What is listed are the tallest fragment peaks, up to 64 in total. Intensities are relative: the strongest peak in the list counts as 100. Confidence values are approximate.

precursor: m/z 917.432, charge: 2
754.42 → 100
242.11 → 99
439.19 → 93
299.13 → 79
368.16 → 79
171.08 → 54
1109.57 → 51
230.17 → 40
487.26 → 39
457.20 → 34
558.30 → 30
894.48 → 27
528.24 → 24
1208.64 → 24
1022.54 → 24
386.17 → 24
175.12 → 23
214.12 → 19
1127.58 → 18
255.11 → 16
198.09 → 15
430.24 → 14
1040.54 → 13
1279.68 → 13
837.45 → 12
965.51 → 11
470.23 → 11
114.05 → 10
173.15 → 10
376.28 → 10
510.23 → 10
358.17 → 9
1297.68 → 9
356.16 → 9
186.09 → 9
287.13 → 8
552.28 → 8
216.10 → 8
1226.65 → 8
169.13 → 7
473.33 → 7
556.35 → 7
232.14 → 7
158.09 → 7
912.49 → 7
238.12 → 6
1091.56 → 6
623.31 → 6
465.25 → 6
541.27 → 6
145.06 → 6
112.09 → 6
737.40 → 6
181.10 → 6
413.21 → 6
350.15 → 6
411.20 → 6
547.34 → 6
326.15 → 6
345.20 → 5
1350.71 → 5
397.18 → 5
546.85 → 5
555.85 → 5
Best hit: [Acetyl]-AGAGSAAVSGAGT[Phospho]PVAGPTGR
Match probability: 0.80
Next best: [Acetyl]-AGAGSAAVS[Phospho]GAGTPVAGPTGR (0.20)
These differ only in where the modification sits.
Organism: Homo sapiens
Observed mass: 1832.849 Da
Peak assignments, assuming the first:
175.12: y1
232.14: y2
430.24: y4
487.26: y5
558.30: y6
754.42: y8
114.05: b1
171.08: b2
242.11: b3
299.13: b4
386.17: b5
457.20: b6
528.24: b7
158.09: y1-NH3
413.21: y4-NH3
470.23: y5-NH3
541.27: y6-NH3
737.40: y8-NH3
837.45: y9-H3PO4
894.48: y10-H3PO4
965.51: y11-H3PO4
1022.54: y12-H3PO4
1109.57: y13-H3PO4
1208.64: y14-H3PO4
1279.68: y15-H3PO4
1350.71: y16-H3PO4
368.16: b5-H2O
439.19: b6-H2O
510.23: b7-H2O
214.12: a3
358.17: a5
145.06: int(GS)
186.09: int(GAG)
198.09: int(AGS-H2O)
216.10: int(AGS)
287.13: int(AGSA)
112.09: imm(R-NH3)

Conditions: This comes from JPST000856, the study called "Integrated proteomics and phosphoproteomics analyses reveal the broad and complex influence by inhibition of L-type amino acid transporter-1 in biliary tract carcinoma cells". Sample source (organism): Homo sapiens. Sample conditions: strain: KKU-055; material: biliary tract cancer cells; extract: IMAC phosphopeptide enrichment. Protein digestion was performed with trypsin. Recorded on Q Exactive.